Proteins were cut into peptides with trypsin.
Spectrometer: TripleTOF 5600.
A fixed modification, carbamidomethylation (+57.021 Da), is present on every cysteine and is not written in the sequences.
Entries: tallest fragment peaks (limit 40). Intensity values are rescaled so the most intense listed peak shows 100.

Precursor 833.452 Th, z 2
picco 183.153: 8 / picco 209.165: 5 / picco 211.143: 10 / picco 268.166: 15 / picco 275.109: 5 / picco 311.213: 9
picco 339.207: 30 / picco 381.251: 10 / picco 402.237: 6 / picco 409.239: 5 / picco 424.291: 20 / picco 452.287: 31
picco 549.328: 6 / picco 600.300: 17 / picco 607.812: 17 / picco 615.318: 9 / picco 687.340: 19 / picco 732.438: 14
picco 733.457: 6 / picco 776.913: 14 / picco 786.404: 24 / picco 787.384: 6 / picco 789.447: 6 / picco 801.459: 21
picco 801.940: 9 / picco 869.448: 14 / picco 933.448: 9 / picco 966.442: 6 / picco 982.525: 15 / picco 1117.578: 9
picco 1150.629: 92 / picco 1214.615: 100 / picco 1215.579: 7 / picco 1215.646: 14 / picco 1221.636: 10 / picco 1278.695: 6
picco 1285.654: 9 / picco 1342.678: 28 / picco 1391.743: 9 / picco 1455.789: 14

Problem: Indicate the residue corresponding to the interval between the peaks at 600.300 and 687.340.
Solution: Peak-to-peak difference 87.040; matches serine (S), residue mass 87.032.

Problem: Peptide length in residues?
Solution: It has 16 residues.

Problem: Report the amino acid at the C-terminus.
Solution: Residue: arginine (R).

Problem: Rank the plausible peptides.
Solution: LPLGAPALM(ox)VSPQAER (prob. 99%)

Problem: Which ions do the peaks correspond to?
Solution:
y5	600.300
y6 +S	687.340
y7 +V	786.404
y8 +M(ox)	933.448
y10 +AL	1117.578
y11 +P	1214.615
y11^2	607.812
y12 +A	1285.654
y13 +G	1342.678
y15^2 +PL	776.913
b2 +LP	211.143
b4 +LG	381.251
b5 +A	452.287
b8 +PAL	733.457
y8-CH4SO	869.448
y9-CH4SO	982.525
a5	424.291
internal-PLG	268.166
internal-PALM(ox)VS	615.318

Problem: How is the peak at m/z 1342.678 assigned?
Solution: The peak at m/z 1342.678 belongs to y13, i.e. the last 13 residues (GAPALMVSPQAER), charge 1+.

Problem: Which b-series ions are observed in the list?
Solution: b2, b4, b5 and b8.

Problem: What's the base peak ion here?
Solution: Ion: y11. m/z: 1214.615. Corresponds to the last 11 residues (PALMVSPQAER), charge 1+.

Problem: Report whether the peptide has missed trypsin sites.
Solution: Zero missed sites.